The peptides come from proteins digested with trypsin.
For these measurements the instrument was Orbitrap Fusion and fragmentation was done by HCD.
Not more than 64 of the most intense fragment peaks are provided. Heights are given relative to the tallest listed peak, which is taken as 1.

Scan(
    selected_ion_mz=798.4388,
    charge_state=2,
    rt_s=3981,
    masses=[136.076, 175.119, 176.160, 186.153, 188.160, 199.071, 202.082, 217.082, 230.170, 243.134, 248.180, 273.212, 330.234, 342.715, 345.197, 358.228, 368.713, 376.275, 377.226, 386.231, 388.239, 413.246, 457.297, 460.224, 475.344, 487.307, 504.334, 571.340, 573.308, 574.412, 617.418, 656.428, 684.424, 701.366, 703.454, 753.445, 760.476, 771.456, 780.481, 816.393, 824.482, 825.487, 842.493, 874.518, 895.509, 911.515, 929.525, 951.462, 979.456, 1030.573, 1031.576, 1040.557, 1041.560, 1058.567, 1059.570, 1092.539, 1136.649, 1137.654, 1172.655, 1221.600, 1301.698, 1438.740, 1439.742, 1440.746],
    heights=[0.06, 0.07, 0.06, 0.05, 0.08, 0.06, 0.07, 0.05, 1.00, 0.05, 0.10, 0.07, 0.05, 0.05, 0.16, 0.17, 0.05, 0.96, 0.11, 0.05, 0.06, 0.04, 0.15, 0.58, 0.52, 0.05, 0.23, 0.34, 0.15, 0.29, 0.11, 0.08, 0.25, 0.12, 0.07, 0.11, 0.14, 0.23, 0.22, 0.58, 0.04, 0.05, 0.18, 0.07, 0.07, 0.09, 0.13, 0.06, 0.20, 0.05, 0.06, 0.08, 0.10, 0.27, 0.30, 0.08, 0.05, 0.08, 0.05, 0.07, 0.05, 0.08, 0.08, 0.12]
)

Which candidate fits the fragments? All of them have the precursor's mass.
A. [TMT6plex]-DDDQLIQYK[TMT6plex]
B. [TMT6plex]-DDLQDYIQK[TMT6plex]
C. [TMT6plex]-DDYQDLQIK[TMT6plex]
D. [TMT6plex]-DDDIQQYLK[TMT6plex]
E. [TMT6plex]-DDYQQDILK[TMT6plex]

Choice B, [TMT6plex]-DDLQDYIQK[TMT6plex].

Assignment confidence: 99%
Matched peaks: y1 at 376.275; y2 at 504.334; y3 at 617.418; y4 at 780.481; y5 at 895.509; y7 at 1136.649; b1 at 345.197; b2 at 460.224; b3 at 573.308; b4 at 701.366; b5 at 816.393; b6 at 979.456; b7 at 1092.539; y2-NH3 at 487.307; a6 at 951.462; Y immonium at 136.076; cleaved tag at 230.170